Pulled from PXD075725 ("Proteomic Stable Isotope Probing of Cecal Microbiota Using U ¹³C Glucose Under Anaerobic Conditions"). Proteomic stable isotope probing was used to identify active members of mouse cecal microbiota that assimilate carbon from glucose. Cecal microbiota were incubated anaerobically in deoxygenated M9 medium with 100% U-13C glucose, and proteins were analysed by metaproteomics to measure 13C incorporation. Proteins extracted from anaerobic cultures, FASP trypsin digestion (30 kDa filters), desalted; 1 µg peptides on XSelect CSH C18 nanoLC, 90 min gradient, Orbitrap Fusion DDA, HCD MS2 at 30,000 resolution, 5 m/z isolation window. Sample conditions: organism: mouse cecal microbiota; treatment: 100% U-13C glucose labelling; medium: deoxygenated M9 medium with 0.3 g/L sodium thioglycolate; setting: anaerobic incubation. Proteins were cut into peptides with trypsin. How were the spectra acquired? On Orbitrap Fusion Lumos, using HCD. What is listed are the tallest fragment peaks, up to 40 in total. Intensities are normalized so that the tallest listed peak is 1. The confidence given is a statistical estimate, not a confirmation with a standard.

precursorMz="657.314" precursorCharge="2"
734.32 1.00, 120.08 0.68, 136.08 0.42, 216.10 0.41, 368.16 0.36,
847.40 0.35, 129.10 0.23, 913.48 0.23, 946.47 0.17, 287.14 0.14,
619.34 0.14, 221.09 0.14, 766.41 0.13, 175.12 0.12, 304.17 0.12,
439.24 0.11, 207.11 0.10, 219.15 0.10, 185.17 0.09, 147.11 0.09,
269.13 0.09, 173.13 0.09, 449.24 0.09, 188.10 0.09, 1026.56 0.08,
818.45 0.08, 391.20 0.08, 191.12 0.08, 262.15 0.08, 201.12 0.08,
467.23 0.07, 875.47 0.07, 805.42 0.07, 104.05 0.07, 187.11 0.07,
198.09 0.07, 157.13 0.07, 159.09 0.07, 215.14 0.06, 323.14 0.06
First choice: YGFVLPMDESR (very strong)
Modified residues: none
Theoretical neutral mass: 1312.6122 Da
Bond coverage: 7 of 10
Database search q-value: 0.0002
Order not fixed by the main ion series: Y1-G2, P6-D8
Assignments:
734.32 y6
120.08 immonium F
136.08 immonium Y
368.16 b3
847.40 y7
946.47 y8
221.09 b2
175.12 y1
304.17 int(GFV)
439.24 a4
391.20 y3
262.15 y2
467.23 b4
104.05 immonium M
Another precursor seems to contribute: NTAIFFGLSGTGK, 2+, precursor 656.85. Ions: y1 147.11, b2 216.10, b3 287.14, y5 449.24, y7 619.34, y8 766.41, y9 913.48, y10 1026.56